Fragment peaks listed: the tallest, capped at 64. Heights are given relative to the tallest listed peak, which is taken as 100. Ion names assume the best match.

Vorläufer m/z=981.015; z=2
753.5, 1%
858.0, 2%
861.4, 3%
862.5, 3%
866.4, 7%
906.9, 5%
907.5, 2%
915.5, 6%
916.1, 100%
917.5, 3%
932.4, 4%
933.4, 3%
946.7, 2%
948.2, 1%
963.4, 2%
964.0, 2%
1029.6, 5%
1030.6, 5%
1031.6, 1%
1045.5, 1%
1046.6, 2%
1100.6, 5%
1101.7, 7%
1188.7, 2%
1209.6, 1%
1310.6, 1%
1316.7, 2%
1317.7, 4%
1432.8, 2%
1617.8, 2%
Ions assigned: 861.4 is y8; 932.4 is y9; 753.5 is b4; 1029.6 is b6; 1100.6 is b7; 1316.7 is b9; 915.5 is y9-17
Top hit: (tmtpro)-SFLTYIASEDGQNVL
Conf.: good, 90%
Could also be: none found
Formula: C82[13C]7H138N18[15N]2O29 | Theoretical neutral mass: 1960.0114 Da | Explained intensity: 14% | Protein: Phosphate-binding protein (KY5_3809, A0A291QBG6) | Species: Streptomyces formicae | Residues the ladder does not order: S1-T4, Y5-I6, S8-E9, D10-L15

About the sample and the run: Organism(s): Streptomyces formicae. The sample: material: whole-cell biomass; medium: SFM agar; time: 5 days growth. The sample was digested using trypsin. Spectra from Orbitrap Eclipse, fragmentation method CID. Fragment tolerance: 0.5 m/z.